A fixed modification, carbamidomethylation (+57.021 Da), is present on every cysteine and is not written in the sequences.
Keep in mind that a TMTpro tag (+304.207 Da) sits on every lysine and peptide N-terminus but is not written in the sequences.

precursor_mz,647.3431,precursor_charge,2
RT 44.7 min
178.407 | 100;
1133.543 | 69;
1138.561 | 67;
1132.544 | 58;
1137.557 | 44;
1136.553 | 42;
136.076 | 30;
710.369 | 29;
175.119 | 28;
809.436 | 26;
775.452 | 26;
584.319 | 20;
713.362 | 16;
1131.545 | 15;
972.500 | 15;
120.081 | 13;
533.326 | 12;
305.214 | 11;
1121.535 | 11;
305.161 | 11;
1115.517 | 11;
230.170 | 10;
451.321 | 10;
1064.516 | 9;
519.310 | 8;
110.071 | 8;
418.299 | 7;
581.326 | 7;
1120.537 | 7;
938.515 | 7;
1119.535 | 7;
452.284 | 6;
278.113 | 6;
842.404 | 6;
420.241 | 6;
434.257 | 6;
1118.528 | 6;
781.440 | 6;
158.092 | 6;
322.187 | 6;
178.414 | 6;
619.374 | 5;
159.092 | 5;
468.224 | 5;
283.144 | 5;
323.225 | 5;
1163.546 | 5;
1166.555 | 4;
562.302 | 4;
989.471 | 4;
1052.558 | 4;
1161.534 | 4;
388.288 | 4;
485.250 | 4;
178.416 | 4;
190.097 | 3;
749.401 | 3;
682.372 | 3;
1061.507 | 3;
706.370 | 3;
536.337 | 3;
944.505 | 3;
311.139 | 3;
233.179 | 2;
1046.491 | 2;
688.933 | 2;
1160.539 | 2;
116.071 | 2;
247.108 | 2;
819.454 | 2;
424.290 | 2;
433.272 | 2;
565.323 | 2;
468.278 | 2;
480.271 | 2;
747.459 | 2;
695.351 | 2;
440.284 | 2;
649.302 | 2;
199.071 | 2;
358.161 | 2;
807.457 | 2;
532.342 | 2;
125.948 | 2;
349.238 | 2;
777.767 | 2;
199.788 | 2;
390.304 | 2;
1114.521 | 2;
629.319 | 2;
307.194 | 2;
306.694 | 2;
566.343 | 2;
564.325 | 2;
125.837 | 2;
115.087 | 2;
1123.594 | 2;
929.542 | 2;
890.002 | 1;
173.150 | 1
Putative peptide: FEEVYFR [secure, 99%]
Modifications: only the fixed ones; Explained intensity: 27%; Cleavages seen: 6 of 6; Protein match: Interleukin-17 receptor A (IL17RA, Q96F46); Protein positions: 529-535; Observed mass: 1292.672 Da
Ions assigned: 120.081 (F immonium), 136.076 (Y immonium), 158.092 (y1-NH3), 175.119 (y1), 305.161 (y2-NH3), 305.214 (whole tag), 322.187 (y2), 358.161 (internal EEV), 424.290 (a1), 452.284 (b1), 468.224 (y3-NH3), 485.250 (y3), 581.326 (b2), 584.319 (y4), 682.372 (a3), 695.351 (y5-H2O), 710.369 (b3), 713.362 (y5), 781.440 (a4), 809.436 (b4), 842.404 (y6), 944.505 (a5), 972.500 (b5)

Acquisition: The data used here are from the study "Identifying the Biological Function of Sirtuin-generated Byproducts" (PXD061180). This sample is of Homo sapiens origin. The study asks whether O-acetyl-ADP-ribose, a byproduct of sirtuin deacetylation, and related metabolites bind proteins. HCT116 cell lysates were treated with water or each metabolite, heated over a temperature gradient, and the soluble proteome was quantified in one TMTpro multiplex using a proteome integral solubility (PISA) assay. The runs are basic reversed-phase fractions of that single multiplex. Proteolysis was carried out with trypsin. Instrument used: Orbitrap Fusion Lumos. Fragmentation used: HCD.